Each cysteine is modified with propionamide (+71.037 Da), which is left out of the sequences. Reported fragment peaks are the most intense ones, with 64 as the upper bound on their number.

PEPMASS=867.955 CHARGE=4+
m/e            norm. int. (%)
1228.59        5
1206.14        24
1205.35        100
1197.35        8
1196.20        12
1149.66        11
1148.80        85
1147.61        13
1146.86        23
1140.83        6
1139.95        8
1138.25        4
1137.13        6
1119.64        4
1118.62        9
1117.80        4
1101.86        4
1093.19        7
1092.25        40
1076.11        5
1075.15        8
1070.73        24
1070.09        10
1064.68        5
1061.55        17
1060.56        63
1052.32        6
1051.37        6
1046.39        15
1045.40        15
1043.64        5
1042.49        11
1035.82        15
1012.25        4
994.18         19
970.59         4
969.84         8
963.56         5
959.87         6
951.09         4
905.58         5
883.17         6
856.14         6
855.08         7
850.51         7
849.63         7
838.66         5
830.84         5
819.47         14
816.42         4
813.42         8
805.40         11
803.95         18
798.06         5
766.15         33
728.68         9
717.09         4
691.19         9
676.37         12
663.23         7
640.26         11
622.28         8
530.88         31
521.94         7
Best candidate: IIGIDLGTSNSAASVMEGNRPVIIPSAEGTTVGGGK
Confidence in the match: 0.90
Not ruled out: none
Molecular formula: C147H250N42O52S
Calculated monoisotopic mass: 3467.7930 Da
Share of listed intensity explained: 54%
Backbone bonds with an ion: 10 of 35
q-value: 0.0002
Order not shown by the fragments: I1-V15, G18-R20, P21-V22, S26-A27, G29-K36
Peak annotations: b24 2+ at 1205.35; b23 2+ at 1148.80; y12 at 1060.56; b22 2+ at 1092.25; b16 2+ at 766.15; y12 2+ at 530.88; b20 2+ at 994.18; y12 isotope at 1061.55; y21 2+ at 1035.82; y8 at 676.37; b24-H2O 2+ at 1196.20; b21 2+ or y12-H2O at 1042.49; y9 at 805.40; y20 2+ at 969.84; y19 2+ at 905.58; y11 at 963.56

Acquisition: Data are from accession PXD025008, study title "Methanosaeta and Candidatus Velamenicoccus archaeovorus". Conditions of this sample: run type: fraction series; organism: Methanosaeta and Candidatus Velamenicoccus archaeovorus (enrichment culture); material: cells; medium: methanogenic medium with limonene as carbon source; extract: 10 000 S pellet (10kS cells); fraction: gel slice 02. Enzyme: trypsin. Acquisition: CID on LTQ Orbitrap Velos. Low-resolution MS/MS; allow 0.5 m/z on fragment masses.